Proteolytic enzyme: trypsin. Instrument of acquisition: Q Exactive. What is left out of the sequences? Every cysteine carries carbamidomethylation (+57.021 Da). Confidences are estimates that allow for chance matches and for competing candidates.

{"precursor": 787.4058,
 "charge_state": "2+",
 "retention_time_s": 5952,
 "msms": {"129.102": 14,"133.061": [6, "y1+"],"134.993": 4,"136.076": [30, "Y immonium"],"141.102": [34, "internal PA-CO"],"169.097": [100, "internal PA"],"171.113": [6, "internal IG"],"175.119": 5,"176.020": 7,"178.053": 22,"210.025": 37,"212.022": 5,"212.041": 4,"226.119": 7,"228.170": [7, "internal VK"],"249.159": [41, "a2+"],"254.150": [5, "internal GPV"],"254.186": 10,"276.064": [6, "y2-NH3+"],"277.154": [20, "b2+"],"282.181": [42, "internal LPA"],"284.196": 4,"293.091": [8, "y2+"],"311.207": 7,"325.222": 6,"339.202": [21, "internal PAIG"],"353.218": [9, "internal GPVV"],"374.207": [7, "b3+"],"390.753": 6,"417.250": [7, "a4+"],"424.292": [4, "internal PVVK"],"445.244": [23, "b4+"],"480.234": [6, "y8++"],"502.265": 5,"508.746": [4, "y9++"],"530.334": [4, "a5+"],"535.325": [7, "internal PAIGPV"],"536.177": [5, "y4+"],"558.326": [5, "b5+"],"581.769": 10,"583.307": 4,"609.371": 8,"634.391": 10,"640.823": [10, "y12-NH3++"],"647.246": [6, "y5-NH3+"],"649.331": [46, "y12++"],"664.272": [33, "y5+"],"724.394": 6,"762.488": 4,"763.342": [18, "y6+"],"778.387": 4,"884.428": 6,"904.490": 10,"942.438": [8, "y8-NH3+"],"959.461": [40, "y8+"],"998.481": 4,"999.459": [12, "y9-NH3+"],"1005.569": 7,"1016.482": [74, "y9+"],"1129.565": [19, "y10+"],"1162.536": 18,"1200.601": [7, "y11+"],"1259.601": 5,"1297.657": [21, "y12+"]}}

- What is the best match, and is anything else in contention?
  1. YLPAIGPVVKQDCN [secure]

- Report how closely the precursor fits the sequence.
  Theoretical m/z 787.4058; mass error 0.0 ppm.

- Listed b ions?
  b2, b3, b4 and b5.